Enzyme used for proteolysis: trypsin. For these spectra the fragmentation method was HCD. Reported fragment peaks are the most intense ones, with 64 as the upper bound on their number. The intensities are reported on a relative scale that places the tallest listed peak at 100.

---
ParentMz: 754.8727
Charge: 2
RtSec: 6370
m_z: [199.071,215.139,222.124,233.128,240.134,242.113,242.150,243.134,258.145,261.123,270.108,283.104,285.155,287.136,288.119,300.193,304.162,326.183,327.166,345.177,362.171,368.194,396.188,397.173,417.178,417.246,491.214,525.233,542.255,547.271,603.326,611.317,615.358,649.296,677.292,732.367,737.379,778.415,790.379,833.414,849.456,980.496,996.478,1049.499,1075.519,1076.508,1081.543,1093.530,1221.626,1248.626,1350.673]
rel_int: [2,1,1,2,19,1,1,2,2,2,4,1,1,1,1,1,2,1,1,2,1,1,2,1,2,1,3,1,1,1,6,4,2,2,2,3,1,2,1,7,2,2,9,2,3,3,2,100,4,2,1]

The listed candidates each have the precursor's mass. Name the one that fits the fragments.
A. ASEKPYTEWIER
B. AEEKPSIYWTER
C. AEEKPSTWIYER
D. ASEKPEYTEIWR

A, ASEKPYTEWIER.

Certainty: 0.99
Fragment matches: 304.162 (y2), 417.246 (y3), 603.326 (y4), 732.367 (y5), 833.414 (y6), 996.478 (y7), 1093.530 (y8), 547.271 (y8^2), 1221.626 (y9), 611.317 (y9^2), 1350.673 (y10), 288.119 (b3), 287.136 (y2-NH3), 1075.519 (y8-H2O), 1076.508 (y8-NH3), 270.108 (b3-H2O), 215.139 (int. IE-CO), 233.128 (int. PY-CO), 240.134 (int. EK-H2O), 243.134 (int. IE), 258.145 (int. EK), 261.123 (int. PY), 327.166 (int. SEK-H2O), 345.177 (int. SEK), 362.171 (int. PYT), 417.178 (int. TEW), 491.214 (int. PYTE), 677.292 (int. PYTEW), 790.379 (int. PYTEWI)